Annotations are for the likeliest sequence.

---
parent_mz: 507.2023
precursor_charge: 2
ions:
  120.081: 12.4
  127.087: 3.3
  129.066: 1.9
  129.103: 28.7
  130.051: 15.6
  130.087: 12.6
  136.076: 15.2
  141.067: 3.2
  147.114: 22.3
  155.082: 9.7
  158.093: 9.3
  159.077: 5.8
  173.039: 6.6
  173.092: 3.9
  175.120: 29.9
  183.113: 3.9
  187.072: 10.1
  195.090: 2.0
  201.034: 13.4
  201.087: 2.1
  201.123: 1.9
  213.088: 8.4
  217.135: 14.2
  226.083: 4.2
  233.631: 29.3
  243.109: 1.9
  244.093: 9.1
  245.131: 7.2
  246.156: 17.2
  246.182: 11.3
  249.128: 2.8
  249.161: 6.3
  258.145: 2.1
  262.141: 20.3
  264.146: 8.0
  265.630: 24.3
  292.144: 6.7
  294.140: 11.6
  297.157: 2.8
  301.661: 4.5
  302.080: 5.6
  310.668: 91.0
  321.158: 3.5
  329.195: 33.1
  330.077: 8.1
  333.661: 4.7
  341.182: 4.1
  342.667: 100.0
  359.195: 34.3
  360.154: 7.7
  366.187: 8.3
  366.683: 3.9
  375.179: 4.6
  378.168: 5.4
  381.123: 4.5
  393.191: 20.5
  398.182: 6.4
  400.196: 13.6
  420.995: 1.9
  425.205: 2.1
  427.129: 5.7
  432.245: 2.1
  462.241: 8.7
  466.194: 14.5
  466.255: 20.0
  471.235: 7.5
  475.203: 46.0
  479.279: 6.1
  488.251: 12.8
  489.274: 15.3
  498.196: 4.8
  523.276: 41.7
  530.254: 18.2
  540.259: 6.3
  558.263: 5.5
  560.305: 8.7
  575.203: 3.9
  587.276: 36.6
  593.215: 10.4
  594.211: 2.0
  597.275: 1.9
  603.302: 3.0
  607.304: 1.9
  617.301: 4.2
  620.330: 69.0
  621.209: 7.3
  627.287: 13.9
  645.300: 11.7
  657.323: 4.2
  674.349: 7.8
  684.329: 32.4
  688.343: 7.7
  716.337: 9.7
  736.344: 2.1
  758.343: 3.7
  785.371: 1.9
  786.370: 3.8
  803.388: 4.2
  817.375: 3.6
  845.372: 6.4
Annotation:
y6++: 342.667
y6-CH4SO++: 310.668
y6-CH4SO: 620.330
parent-CH4SO++: 475.203
y5-CH4SO: 523.276
y5: 587.276
y3-CH4SO: 329.195
y6: 684.329
y1: 175.120
y4-CH4SO++: 233.631
y4++: 265.630
y3: 393.191
y5-CH4SO++: 262.141
y4-CH4SO: 466.255
y4: 530.254
y2: 246.156
b2: 201.034
y5++: 294.140
a6: 593.215
y1-NH3: 158.093
b3: 330.077
b6: 621.209
internal PGH: 292.144
a2: 173.039
y7-H2O++: 398.182
b4: 427.129
a3: 302.080
parent-H2O++: 498.196
Rank 1: C(pyrocam)GEPGHM(ox)AR, medium
Precursor neutral mass: 1012.390 Da

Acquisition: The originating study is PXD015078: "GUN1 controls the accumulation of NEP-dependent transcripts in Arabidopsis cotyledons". Organism: Arabidopsis thaliana. Sample conditions: strain: Col-0; genotype: wild type; material: seedlings (cotyledons); treatment: lincomycin; time: 6 days after sowing; extract: soluble protein fraction. The peptides come from proteins digested with trypsin. Instrument: Q Exactive.